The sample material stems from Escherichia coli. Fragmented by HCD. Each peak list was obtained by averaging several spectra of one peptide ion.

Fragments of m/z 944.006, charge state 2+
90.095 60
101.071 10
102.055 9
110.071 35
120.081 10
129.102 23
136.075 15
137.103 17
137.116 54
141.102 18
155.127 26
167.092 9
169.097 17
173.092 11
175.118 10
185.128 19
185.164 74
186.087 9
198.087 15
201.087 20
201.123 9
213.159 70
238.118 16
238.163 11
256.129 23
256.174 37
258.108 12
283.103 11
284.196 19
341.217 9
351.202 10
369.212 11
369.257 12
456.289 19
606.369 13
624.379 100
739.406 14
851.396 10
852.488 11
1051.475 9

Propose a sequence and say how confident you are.
* VLAEGNADEK(+8)LDPASLTK(+8), 0.99

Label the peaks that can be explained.
immonium E at 102.055; y1-H2O at 137.116; internal PA-CO at 141.102; y1 at 155.127; internal PA at 169.097; internal AE-CO at 173.092; internal LA at 185.128; a2 at 185.164; internal NA at 186.087; internal AE at 201.087; internal SL at 201.123; b2 at 213.159; internal PAS-H2O at 238.118; y2-H2O at 238.163; internal PAS at 256.129; y2 at 256.174; internal AEG at 258.108; b3 at 284.196; internal PASL at 369.212; y3 at 369.257; y4 at 456.289; y6-H2O at 606.369; y6 at 624.379; y7 at 739.406; y8 at 852.488